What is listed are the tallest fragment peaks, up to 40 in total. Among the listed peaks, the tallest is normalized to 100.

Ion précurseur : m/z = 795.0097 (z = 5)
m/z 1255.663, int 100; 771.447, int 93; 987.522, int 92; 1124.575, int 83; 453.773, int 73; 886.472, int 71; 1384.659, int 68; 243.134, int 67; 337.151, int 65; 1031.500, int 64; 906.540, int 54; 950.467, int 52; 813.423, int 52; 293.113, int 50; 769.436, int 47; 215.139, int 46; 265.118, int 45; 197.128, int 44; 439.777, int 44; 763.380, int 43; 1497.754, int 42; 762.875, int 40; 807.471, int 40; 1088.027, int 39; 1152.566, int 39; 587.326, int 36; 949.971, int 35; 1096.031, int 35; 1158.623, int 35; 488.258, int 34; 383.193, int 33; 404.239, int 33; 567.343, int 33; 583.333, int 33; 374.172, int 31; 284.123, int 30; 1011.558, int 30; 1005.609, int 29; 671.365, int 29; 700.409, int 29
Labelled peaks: y4 at 488.26, y5 at 587.33, y6 at 700.41, y7 at 771.45, y8 at 886.47, y9 at 987.52, y10 at 1124.58, y12 at 1384.66, y13 at 1497.75, y14²⁺ at 813.42, y17²⁺ at 949.97, y18²⁺ at 1031.50, y19²⁺ at 1096.03, y20²⁺ at 1152.57, b8 at 807.47, b8²⁺ at 404.24, b9 at 906.54, b9²⁺ at 453.77, b10 at 1005.61, LE-CO internal at 215.14, LE internal at 243.13, EY-CO internal at 265.12, PAD internal at 284.12, EY internal at 293.11, IEM internal at 374.17, PADV internal at 383.19, y17²⁺ 13C at 950.47
Rank 1: KPGKLPADVVQLEYELEYGTDKIEMHTDALVQGQR
Reliability: 0.99
PTMs: none
Molecular formula: C175H280N46O57S
Calculated monoisotopic mass: 3970.0146 Da
Precursor error: -0.6 ppm
Bond coverage: 17 of 34
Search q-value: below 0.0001
Species: Chlorobaculum tepidum
Measured neutral mass: 3970.012 Da
Stretches of unproven order: K1-D8, Q11-E15, G19-D21, E24-M25, Q32-R35

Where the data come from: Sample: Chlorobaculum tepidum TLS. Recorded for this sample: material: whole cell lysate; time: 40 hours post incubation. Peptides were produced with trypsin as the protease. Fragmented by HCD.